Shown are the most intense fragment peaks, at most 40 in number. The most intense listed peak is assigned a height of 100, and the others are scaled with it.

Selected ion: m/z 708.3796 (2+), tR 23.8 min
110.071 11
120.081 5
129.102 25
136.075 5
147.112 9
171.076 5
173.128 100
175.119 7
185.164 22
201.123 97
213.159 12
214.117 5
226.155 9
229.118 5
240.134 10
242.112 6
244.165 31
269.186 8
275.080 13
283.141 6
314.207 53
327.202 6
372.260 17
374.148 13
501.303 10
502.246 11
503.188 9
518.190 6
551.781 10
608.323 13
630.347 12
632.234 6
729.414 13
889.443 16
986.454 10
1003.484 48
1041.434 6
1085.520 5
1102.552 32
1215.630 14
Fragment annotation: {"129.10": "y1-18", "147.11": "y1", "173.13": "a2", "185.16": "int IV-28", "201.12": "b2", "213.16": "int IV", "214.12": "int VN", "226.16": "y2-18", "229.12": "int VE", "244.17": "y2", "275.08": "int NC(+57.02)", "314.21": "b3", "327.20": "int IVN", "372.26": "y3", "374.15": "int VNC(+57.02)", "501.30": "y4", "502.25": "y8(2+)", "503.19": "int NC(+57.02)VE", "518.19": "int C(+57.02)VEE", "551.78": "y9(2+)", "608.32": "y10(2+)", "630.35": "y5", "729.41": "y6", "889.44": "y7", "986.45": "y8-17", "1003.48": "y8", "1085.52": "y9-17", "1102.55": "y9", "1215.63": "y10"}
Interpretation: SIIVNC(+57.02)VEEKPK, secure
Mods: carbamidomethylation on C6; Elemental formula: C61H106N16O20S; Precursor mass error: -3.1 ppm; Source protein: 5'-3' exoribonuclease 2 (XRN2, Q9H0D6); Taxon: Homo sapiens; Residues whose order the peaks leave open: S1-I2

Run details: The sample was obtained from Homo sapiens. Experimental condition: run type: fraction series; strain: MHCC97H; material: cells; health: hepatocellular carcinoma; method: Q Exactive, data-dependent LC-MS/MS. How were the ions fragmented? By HCD.